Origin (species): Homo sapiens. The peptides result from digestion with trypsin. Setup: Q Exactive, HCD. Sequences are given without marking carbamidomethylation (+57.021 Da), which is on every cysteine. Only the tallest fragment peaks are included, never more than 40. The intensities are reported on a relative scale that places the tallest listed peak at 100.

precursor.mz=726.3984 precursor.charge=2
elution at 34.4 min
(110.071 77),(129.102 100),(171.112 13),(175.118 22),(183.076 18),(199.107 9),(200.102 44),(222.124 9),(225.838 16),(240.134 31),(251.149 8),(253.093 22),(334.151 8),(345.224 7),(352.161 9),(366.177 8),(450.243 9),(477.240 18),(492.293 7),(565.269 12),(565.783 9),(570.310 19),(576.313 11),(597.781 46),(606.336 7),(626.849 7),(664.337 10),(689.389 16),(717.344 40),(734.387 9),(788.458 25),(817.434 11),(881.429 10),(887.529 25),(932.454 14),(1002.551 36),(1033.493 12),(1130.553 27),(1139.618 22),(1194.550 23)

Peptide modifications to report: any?
Nope.

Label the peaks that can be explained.
175.118  y1 +R
477.240  y5
576.313  y6 +V
689.389  y7 +L
788.458  y8 +V
887.529  y9 +V
1002.551  y10 +D
1139.618  y11 +H
570.310  y11^2
626.849  y12^2 +I
200.102  b2 +AQ
450.243  b4 +IH
565.269  b5 +D
664.337  b6 +V
183.076  b2-NH3
251.149  int(IH)
253.093  int(HD)
352.161  int(HDV)
366.177  int(IHD)
110.071  Imm-H

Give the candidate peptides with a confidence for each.
AQIHDVVLVGGSTR (0.99)
Apparently also in the isolation window: EKPTDM(+15.99)QNFGLR, 2+, precursor 726.35. Ions: y3 345.224, y4 492.293, y5 606.336, y6 734.387, y7 881.429, y10 1194.550